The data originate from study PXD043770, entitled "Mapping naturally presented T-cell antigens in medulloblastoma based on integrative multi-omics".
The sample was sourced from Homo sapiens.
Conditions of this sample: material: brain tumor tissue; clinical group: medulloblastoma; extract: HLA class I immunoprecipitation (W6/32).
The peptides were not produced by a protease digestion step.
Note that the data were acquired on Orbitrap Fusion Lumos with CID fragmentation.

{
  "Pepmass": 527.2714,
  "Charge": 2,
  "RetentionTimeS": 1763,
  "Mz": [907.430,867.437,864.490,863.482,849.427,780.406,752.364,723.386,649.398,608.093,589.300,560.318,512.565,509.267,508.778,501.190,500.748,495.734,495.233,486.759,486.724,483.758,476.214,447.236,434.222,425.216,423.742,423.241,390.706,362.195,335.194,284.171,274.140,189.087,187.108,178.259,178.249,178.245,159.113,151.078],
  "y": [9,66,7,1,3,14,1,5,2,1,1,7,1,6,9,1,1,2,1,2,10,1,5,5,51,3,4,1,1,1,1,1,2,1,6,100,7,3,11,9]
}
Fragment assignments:
284.171 → y2 +HK
447.236 → y3 +Y
560.318 → y4 +I
723.386 → y5 +Y
362.195 → y5++
780.406 → y6 +G
390.706 → y6++
867.437 → y7 +S
434.222 → y7++
483.758 → y8++ +V
187.108 → b2 +SV
274.140 → b3 +S
907.430 → b8
849.427 → y7-H2O
425.216 → y7-H2O++
476.214 → b5-H2O
589.300 → b6-H2O
752.364 → b7-H2O
159.113 → a2
First choice: SVSGYIYHK (near certain)
Chemical formula: C49H72N12O14 | Monoisotopic mass: 1052.5291 Da | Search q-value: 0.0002 | Protein match: Regulator of nonsense transcripts 1 (UPF1, Q92900) | Species: Homo sapiens